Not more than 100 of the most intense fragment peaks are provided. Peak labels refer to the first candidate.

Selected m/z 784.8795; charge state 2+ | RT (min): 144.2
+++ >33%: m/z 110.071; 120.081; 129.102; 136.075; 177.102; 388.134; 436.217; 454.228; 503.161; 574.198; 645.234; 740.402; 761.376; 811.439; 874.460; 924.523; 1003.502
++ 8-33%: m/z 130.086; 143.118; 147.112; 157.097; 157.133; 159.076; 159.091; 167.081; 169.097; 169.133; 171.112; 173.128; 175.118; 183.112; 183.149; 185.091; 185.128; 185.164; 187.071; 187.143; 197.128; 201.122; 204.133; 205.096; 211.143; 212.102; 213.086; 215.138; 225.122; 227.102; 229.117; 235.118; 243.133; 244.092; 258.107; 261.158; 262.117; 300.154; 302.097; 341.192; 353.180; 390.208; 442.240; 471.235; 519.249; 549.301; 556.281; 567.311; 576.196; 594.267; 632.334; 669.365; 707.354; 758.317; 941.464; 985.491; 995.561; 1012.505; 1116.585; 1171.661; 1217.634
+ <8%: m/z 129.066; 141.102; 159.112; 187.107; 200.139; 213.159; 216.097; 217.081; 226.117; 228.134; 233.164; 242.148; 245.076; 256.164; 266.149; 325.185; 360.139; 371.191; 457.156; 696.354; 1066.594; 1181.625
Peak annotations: 110.071 -> imm H; 129.102 -> y1-H2O+; 130.086 -> y1-NH3+; 147.112 -> y1+; 187.107 -> y2-NH3+; 204.133 -> y2+; 256.164 -> internal AAL; 258.107 -> internal DAA; 300.154 -> internal LDA; 341.192 -> y3+; 360.139 -> a3+; 371.191 -> internal LDAA; 388.134 -> b3+; 442.240 -> y4+; 503.161 -> b4+; 556.281 -> y5+; 574.198 -> b5+; 645.234 -> b6+; 669.365 -> y6+; 740.402 -> y7+; 758.317 -> b7+; 811.439 -> y8+; 924.523 -> y9+; 995.561 -> y10+; 1066.594 -> y11+; 1181.625 -> y12+
Assignment: C(pyrocam)MLDAALAALNTHGK
Conf.: 70%
Next best: something else (confidence 30%)

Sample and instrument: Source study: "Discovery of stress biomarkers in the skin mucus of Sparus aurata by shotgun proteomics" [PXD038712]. Organism of origin: Sparus aurata. The sample: material: skin mucus; treatment: hypoxia. Protease: trypsin. The instrument was Q Exactive.